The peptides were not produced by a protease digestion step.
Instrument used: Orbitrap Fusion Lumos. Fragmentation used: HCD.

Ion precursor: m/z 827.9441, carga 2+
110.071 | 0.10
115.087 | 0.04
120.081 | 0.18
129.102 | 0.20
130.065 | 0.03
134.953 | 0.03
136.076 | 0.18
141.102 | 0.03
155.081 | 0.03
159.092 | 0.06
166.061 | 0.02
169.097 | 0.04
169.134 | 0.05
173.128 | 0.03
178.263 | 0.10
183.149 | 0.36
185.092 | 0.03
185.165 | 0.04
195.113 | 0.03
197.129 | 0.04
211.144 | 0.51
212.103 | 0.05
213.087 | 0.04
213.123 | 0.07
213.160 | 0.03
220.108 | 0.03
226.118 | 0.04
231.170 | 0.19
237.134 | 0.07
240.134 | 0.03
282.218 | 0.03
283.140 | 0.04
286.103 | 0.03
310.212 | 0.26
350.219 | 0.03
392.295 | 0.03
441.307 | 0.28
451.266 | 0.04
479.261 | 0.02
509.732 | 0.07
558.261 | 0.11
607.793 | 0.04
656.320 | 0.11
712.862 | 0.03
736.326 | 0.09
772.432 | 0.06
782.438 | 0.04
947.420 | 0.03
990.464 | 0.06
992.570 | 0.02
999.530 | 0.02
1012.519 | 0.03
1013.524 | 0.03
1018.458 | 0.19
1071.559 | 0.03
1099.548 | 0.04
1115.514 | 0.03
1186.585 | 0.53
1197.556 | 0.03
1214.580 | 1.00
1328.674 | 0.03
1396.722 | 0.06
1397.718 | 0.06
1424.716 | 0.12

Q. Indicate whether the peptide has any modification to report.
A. No, there is none to report.

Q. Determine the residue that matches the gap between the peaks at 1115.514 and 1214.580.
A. Subtraction gives 99.066, which matches the residue mass of valine (V) (99.068).

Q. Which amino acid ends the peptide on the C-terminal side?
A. That is leucine or isoleucine (L/I).

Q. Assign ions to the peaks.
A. 231.170 y2, 441.307 y4, 736.326 b6, 947.420 b8, 1018.458 b9, 509.732 b9 2+, 1115.514 b10, 558.261 b10 2+, 1214.580 b11, 607.793 b11 2+, 656.320 b12 2+, 1424.716 b13, 712.862 b13 2+, 213.160 y2-H2O, 286.103 b3-H2O, 1197.556 b11-NH3, 990.464 a9, 1186.585 a11, 1396.722 a13, 141.102 int. AP-CO, 169.097 int. AP, 169.134 int. PV-CO, 183.149 int. PL-CO, 197.129 int. PV, 211.144 int. PL, 212.103 int. PN, 283.140 int. PNA, 310.212 int. VPL, 479.261 int. PNAPV, 120.081 Imm-F, 1397.718 a13 isotope

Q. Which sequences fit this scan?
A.
1. DSTEFRPNAPVPLVI, 99%

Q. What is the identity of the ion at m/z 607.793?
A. The identity of the m/z 607.793 peak is b11 2+: the first 11 residues (DSTEFRPNAPV), charge 2+.

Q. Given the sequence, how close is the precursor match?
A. The deviation from the calculated m/z of 827.9436 is +0.6 ppm.

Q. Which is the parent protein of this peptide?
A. CTP synthase 2 (CTPS2, Q9NRF8), residues 420 to 434.